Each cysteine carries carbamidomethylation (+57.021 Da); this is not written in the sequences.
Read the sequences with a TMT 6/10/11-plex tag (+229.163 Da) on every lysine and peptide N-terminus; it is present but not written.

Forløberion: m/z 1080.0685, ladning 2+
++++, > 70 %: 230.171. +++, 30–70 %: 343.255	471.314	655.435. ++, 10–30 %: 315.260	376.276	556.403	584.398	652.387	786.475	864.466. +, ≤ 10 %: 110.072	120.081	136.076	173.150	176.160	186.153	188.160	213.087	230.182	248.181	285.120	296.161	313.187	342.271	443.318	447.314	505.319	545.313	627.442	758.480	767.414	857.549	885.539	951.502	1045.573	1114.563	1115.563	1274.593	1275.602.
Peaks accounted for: intact tag (230.171) | b(2) (471.314) | b(4) (655.435) | b(1) (343.255) | y(1) (376.276) | y(3) (652.387) | b(3) (584.398) | a(1) (315.260) | b(5) (786.475) | y(5) (864.466) | a(3) (556.403) | y(6) (951.502) | b(6) (885.539) | a(2) (443.318) | y(2) (505.319) | immonium Y (136.076) | b(7) (1045.573) | y(7)+i (1115.563) | y(8) (1274.593) | a(4) (627.442) | internal-QLA (313.187) | y(7) (1114.563) | a(5) (758.480) | immonium F (120.081) | a(6) (857.549) | internal-PD (213.087) | y(4) (767.414)
Best match: IQLAMVCYSPDFEK - 99%
Modifications: only the fixed ones
Molecular formula: C92[13C]8H157N19[15N]2O27S2
Theoretical neutral mass: 2158.1208 Da
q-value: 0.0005
From protein: Glutathione S-transferase Mu 2 (Gstm2, P15626)
Position in protein: 109-122
Neutral mass: 2158.122 Da
Order not fixed by the main ion series: none

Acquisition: The origin of the sample is Mus musculus. Sample conditions: strain: C57BL/6 background; material: tibialis anterior muscle; health: mixed: healthy and Duchenne muscular dystrophy models; multiplexed genotypes: wild type, mdx, mdx52 (3 mice each); fraction: IEF fraction 49. Protease used: trypsin. Fragmentation by HCD; spectra measured on Q Exactive.